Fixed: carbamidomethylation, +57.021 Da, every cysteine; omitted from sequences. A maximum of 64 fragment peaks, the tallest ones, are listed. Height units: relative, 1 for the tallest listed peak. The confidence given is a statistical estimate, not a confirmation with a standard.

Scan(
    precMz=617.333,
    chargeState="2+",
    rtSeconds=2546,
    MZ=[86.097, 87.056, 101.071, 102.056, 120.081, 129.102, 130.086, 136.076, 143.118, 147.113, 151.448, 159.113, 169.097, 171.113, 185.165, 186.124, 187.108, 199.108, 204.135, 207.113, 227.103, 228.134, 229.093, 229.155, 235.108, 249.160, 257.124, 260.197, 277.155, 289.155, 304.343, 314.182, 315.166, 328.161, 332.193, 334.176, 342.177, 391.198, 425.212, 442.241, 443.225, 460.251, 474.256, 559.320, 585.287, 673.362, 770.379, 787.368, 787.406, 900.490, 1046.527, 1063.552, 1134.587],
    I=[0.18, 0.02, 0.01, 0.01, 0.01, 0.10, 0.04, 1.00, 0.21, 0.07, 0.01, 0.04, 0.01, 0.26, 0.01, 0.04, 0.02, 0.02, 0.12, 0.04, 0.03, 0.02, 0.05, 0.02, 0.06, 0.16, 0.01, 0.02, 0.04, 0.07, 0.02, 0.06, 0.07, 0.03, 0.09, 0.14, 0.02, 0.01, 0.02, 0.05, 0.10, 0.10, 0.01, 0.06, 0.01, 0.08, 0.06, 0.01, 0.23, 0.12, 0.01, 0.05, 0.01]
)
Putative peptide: VAYLNNVQQGK
Match confidence: 0.99
Could also be: none
PTMs: none | Share of listed intensity explained: 92% | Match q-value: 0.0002 | Precursor neutral mass: 1232.651 Da | Order not shown by the fragments: none
Ions assigned: 136.076 (imm Y); 171.113 (b2); 787.406 (y7); 143.118 (a2); 86.097 (imm L/I); 249.160 (YL-CO internal); 334.176 (b3); 900.490 (y8); 204.135 (y2); 129.102 (y1-H2O); 443.225 (y4-NH3); 460.251 (y4); 332.193 (y3); 673.362 (y6); 315.166 (y3-NH3); 147.113 (y1); 314.182 (y3-H2O); 770.379 (y7-NH3); 559.320 (y5); 235.108 (AY internal); 442.241 (y4-H2O); 1063.552 (y9); 229.093 (NN internal); 207.113 (AY-CO internal); 277.155 (YL internal); 186.124 (y2-H2O); 130.086 (y1-NH3); 328.161 (NNV internal); 187.108 (y2-NH3); 342.177 (LNN internal); 87.056 (imm N); 228.134 (LN internal); 101.071 (imm Q); 1134.587 (y10); 257.124 (QQ internal); 391.198 (YLN internal); 1046.527 (y9-NH3)

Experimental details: Digestion was done with trypsin. The instrument in this experiment was Q Exactive.